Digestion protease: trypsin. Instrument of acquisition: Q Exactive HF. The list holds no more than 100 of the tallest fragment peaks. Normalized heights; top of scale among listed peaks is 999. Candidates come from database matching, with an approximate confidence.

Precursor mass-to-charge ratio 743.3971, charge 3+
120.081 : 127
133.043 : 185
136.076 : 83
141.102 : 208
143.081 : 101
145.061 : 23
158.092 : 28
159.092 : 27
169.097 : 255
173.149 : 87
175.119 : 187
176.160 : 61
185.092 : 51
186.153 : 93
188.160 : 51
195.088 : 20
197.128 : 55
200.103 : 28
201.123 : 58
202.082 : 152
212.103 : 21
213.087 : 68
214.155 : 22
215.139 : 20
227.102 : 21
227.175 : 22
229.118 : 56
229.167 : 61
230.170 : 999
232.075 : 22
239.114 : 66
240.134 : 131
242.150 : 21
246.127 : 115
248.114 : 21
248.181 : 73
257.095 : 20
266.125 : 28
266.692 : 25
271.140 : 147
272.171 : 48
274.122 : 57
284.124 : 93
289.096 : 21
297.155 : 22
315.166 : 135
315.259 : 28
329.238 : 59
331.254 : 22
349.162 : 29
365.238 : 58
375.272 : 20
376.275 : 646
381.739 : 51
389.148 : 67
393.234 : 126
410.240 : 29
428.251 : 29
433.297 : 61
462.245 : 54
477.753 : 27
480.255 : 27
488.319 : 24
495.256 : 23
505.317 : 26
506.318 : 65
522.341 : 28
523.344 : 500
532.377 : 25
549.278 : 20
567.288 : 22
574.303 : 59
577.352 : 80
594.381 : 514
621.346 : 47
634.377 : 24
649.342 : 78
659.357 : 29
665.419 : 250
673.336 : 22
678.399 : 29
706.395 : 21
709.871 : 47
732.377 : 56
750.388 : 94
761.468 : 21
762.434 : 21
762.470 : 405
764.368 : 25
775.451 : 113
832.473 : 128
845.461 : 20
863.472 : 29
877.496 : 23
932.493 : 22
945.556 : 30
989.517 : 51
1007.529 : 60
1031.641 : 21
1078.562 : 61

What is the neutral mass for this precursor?
The expression (m/z − 1.00728) × 3 evaluates to 2227.169 Da.

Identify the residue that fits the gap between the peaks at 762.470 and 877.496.
The two peaks differ by 115.026; this matches aspartate (D), residue mass 115.027.

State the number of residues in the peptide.
20 residues long.

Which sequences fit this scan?
  AAQIGAHTLSGAC[+57.0215]LDPAAFK[+229.1629] | 99%

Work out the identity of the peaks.
120.081 = imm. F; 133.043 = imm. C(cam); 143.081 = b2; 230.170 = tag ion; 240.134 = int PAA; 242.150 = int IGA; 266.125 = int GAH; 271.140 = b3; 284.124 = int DPA; 289.096 = int GAC[+57.0215]; 376.275 = y1; 381.739 = y5++; 389.148 = int C[+57.0215]LD; 495.256 = b6-NH3; 506.318 = y2-NH3; 523.344 = y2; 577.352 = y3-NH3; 594.381 = y3; 621.346 = a7; 649.342 = b7; 665.419 = y4; 732.377 = b8-H2O; 750.388 = b8; 762.470 = y5; 845.461 = b9-H2O; 863.472 = b9; 877.496 = y6; 932.493 = b10-H2O; 989.517 = b11-H2O; 1007.529 = b11; 1078.562 = b12

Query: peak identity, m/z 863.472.
m/z 863.472 is b9: the first 9 residues (AAQIGAHTL), charge 1+.

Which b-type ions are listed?
b2, b3, b7, b8, b9, b11 and b12.